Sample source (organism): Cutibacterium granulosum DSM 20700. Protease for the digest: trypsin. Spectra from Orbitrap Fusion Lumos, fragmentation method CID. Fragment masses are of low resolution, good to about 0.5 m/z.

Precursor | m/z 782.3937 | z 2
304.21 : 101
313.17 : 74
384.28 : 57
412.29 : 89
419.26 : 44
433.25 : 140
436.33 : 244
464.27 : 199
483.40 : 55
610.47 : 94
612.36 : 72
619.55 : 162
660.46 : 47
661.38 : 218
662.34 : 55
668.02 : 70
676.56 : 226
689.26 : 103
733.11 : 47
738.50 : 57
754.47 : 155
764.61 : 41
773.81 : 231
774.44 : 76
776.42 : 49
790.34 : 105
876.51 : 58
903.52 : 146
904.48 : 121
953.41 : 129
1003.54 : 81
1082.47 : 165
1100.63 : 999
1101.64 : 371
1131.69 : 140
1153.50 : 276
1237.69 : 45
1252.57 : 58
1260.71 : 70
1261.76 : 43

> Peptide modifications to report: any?
The answer is no.

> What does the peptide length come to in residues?
The peptide is 13 residues long.

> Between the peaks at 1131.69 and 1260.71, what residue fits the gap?
For a gap of 129.02, the match is glutamate (E), with residue mass 129.04.

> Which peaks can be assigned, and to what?
y2 304.21 | y3 433.25 | y5 661.38 | y6 776.42 | y7 904.48 | y8 1003.54 | y9 1100.63 | y10 1237.69 | y10^2 619.55 | y11^2 676.56 | y12^2 733.11 | b4 464.27 | b6 660.46 | b8 903.52 | b10 1131.69 | b11 1260.71 | y9-H2O 1082.47 | y10-H2O^2 610.47 | a4 436.33 | y5 iso1 662.34 | y9 iso1 1101.64 | b11 iso1 1261.76

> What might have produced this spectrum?
VLNHPVQDLDEER
Match confidence: almost certain

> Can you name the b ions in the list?
b4, b6, b8, b10 and b11.

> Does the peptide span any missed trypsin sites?
The peptide contains none.

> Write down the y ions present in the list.
y2, y3, y5, y6, y7, y8, y9, y10, y11 and y12.